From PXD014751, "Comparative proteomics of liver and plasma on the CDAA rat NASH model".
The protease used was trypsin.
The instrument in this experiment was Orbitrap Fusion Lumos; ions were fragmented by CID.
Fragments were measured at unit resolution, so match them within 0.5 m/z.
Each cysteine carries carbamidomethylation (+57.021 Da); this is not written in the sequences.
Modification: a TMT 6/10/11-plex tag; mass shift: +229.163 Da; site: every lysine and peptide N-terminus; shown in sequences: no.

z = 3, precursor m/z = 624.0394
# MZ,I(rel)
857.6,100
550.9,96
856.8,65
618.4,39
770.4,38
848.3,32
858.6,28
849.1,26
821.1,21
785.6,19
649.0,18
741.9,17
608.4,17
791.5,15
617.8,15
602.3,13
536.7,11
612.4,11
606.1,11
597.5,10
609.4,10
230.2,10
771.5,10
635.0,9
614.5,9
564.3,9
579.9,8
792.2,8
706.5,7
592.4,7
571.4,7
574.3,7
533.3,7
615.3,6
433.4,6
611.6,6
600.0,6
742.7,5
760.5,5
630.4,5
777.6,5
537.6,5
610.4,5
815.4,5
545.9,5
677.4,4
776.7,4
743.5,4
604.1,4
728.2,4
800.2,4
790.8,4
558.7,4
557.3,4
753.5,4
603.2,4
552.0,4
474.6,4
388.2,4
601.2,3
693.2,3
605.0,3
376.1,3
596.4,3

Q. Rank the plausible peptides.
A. ASAGNLKPVWVNR (prob. 99%)

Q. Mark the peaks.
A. 574.3 y4, 770.4 y6, 564.3 y7²⁺, 706.5 y10²⁺, 785.6 y12²⁺, 230.2 b3²⁺, 630.4 b5, 550.9 b7²⁺, 649.0 b9²⁺, 791.5 b11²⁺, 848.3 b12²⁺, 602.3 a5, 741.9 y11²⁺ or b10²⁺, 618.4 p-H2O³⁺, 771.5 y6 M+1

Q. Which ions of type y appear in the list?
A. y4, y6, y7, y10 and y12.

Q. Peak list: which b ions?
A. b3, b5, b7, b9, b11 and b12.